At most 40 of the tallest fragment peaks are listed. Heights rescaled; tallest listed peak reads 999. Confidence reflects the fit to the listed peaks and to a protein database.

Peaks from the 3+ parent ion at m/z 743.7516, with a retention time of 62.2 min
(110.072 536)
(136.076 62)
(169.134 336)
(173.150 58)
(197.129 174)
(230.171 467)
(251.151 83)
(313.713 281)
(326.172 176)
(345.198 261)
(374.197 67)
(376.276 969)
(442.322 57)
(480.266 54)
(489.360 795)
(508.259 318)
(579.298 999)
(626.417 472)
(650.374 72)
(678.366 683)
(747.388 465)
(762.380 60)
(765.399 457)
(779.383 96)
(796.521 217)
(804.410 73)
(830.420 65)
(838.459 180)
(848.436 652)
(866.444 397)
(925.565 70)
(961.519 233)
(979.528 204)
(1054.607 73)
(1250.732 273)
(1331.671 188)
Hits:
  [TMT6plex]-DYAVSTIPVEEGLHLK[TMT6plex], probability 0.99
Monoisotopic mass: 2228.2458 Da
Share of listed intensity explained: 92%
Cleavages seen: 13 of 15
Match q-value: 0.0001
Protein's organism: Danio rerio
Residues the ladder does not order: P8-V9, G12-L13
Explained peaks:
579.298	b3
376.276	y1
489.360	y2
678.366	b4
848.436	b6-H2O
110.072	imm. H
626.417	y3
230.171	cleaved tag
747.388	b5-H2O
765.399	b5
866.444	b6
169.134	internal PV-CO
508.259	b2
313.713	y3++
1250.732	y9
345.198	b1
961.519	b7-H2O
796.521	y5
979.528	b7
326.172	internal PVE
197.129	internal PV
251.151	internal LH
1054.607	y7
650.374	a4
925.565	y6
136.076	imm. Y
480.266	a2

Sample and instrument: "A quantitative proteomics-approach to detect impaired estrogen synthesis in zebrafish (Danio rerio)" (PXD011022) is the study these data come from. Sampled organism(s): Danio rerio. Experimental condition: material: liver; time: 21 days exposure. The proteins underwent trypsin digestion. MS used: Q Exactive.